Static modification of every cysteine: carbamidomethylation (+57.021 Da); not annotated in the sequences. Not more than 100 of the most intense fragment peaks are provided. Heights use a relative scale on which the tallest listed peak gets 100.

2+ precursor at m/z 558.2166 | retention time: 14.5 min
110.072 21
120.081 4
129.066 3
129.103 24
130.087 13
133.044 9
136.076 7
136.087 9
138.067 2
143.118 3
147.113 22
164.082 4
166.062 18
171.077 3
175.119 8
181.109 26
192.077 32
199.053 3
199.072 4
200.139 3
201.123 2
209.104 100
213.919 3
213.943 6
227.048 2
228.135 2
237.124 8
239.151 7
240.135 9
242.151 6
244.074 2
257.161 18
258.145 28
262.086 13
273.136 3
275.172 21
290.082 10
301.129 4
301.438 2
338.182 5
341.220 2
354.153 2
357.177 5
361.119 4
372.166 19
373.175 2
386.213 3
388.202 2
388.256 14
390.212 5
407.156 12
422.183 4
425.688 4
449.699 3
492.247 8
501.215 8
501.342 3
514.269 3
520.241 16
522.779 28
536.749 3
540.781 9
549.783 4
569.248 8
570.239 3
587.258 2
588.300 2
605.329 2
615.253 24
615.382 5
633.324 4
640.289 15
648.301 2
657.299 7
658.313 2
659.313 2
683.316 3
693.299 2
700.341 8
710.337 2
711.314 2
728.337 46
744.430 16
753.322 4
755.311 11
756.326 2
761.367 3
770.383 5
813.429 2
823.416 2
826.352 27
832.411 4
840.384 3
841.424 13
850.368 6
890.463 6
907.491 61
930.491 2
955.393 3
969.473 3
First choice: CEADAFCSR (fairly high, 90%)
Mods: only the fixed ones | Mass error: +1.3 ppm | Intensity explained: 12% | Cleavages seen: 7 of 8 | Measured neutral mass: 1114.419 Da | Order not shown by the fragments: C7-S8
Annotated peaks:
826.352,y7
640.289,y5
262.086,a2
755.311,y6
290.082,b2
133.044,a1
175.119,y1
569.248,y4
361.119,b3
120.081,immonium F
422.183,y3
955.393,y8
Likely co-fragmented peptide: AHYENIIQK, 2+, precursor 558.30. Ions: y1 147.113, b2 209.104, y2 275.172, b3 372.166, y3 388.256, y4 501.342, b5 615.253, y5 615.382, b6 728.337, y6 744.430, b7 841.424, y7 907.491

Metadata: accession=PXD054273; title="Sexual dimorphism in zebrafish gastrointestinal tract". Species sampled: Danio rerio. The proteins underwent trypsin digestion. Acquired on Q Exactive HF with HCD.